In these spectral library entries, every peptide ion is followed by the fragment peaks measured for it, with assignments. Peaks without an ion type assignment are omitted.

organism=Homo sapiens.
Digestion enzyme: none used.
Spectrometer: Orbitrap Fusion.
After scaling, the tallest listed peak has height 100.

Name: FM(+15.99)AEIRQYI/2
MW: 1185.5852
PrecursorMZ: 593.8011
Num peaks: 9
120.080 76 immonium F
136.075 17 immonium Y
231.113 11 b(2)-CH4SO
295.112 13 b(2)
579.327 15 y(4)
692.411 29 y(5)
821.454 20 y(6)
892.491 100 y(7)
1055.502 26 b(8)
Assignment confidence: 99%